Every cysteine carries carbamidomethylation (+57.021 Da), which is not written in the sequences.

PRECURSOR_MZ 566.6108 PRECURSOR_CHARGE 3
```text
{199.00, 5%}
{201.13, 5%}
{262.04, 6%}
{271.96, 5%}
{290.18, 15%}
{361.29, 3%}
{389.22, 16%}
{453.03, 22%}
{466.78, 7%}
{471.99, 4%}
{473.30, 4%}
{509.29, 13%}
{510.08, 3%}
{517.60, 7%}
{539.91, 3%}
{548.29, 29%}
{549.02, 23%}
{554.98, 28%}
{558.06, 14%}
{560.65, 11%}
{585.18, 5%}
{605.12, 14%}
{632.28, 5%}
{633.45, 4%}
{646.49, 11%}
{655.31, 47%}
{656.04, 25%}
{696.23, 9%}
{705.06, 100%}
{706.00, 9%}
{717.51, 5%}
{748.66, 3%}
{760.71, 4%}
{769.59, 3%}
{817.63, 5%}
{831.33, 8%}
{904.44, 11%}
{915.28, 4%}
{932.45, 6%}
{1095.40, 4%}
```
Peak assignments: [(646.49, "y5"), (717.51, "y6 +A"), (831.33, "y7 +N"), (932.45, "y8 +T"), (466.78, "y8 2+"), (548.29, "y9 2+ +Y"), (605.12, "y10 2+ +I"), (655.31, "y11 2+ +T"), (705.06, "y12 2+ +V"), (769.59, "y13 2+ +E"), (290.18, "b2 +CE"), (389.22, "b3 +V"), (696.23, "y12-H2O 2+"), (262.04, "a2"), (361.29, "a3"), (560.65, "precursor-H2O 3+")]
First choice: CEVTIYTNAEDVKR
Conf.: almost certain, 99%
Calculated monoisotopic mass: 1696.8090 Da
Precursor error: +0.9 ppm
Neutral mass: 1696.811 Da

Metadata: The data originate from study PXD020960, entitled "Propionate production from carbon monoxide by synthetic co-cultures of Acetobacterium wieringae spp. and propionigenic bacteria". The study's record names Acetobacterium wieringae and Anaerotignum neopropionicum DSM 3847. Cell pellets lysed in SDS buffer with sonication; 60 µg protein run shortly on SDS-PAGE, lane cut into four slices, reduced, alkylated, in-gel trypsin digested, C18 cleanup; nanoLC C18 reversed phase, LTQ-Orbitrap XL positive mode, data-dependent CID MS/MS, label-free quantitation. The sample: strain: Acetobacterium wieringae strain JM + Anaerotignum neopropionicum DSM 3847; material: cell pellet; treatment: carbon monoxide with 20 mM acetate; medium: basal medium with 1 mM formate, 0.1 g/L yeast extract, 20 mM acetate, CO/N2/CO2 (50:30:20) headspace; time: day 4; extract: SDS lysate, in-gel trypsin digest; fraction: gel slice 1. Digestion protease: trypsin. The fragments were produced by CID. MS2 resolution: low (0.5 m/z tolerance).